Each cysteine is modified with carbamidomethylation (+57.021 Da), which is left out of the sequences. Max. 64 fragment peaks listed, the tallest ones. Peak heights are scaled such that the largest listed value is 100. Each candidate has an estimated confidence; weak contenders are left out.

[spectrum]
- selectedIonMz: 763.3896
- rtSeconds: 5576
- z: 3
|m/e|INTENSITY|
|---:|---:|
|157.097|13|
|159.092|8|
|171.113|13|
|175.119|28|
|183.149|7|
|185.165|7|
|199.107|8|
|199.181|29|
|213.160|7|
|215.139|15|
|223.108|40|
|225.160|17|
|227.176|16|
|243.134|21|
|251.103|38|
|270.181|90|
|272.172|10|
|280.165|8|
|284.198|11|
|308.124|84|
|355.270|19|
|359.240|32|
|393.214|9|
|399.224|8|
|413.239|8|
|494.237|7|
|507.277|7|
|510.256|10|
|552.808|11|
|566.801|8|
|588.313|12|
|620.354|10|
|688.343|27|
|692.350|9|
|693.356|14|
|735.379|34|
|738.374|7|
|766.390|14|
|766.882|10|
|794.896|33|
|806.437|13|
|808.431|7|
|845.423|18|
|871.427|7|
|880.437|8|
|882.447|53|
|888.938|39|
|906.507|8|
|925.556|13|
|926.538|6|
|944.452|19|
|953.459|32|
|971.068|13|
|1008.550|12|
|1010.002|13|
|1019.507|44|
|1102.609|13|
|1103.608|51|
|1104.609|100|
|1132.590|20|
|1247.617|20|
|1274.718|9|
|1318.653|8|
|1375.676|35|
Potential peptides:
1. VGLIESTGGVGADLHFFNDALR, probability 0.90
Molecular formula: C102H158N28O32 | Theoretical neutral mass: 2287.1597 Da | Error: -5.6 ppm | Bond coverage: 17 of 21 | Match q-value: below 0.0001 | Taxon: Myxococcus xanthus | Stretches of unproven order: V1-G2, G9-V10, N18-D19, A20-L21
Fragment annotation: 175.119 is y1, 359.240 is y3, 588.313 is y5, 735.379 is y6, 882.447 is y7, 1019.507 is y8, 510.256 is y8++, 1132.590 is y9, 566.801 is y9++, 1247.617 is y10, 1318.653 is y11, 1375.676 is y12, 688.343 is y12++, 766.390 is y14++, 794.896 is y15++, 845.423 is y16++, 888.938 is y17++, 953.459 is y18++, 1010.002 is y19++, 157.097 is b2, 270.181 is b3, 944.452 is y18-H2O++, 171.113 is GL internal, 199.181 is LI-CO internal, 215.139 is IE-CO internal, 227.176 is LI internal, 243.134 is IE internal, 284.198 is GLI internal, 413.239 is GLIE internal

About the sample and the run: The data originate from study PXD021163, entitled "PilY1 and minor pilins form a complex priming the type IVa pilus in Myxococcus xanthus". Sample from Myxococcus xanthus DK 1622. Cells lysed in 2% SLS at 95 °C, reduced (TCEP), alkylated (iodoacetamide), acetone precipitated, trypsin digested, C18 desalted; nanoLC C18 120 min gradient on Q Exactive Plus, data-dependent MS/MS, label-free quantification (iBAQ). Sample conditions: strain: DK1622 derivative. enzyme=trypsin.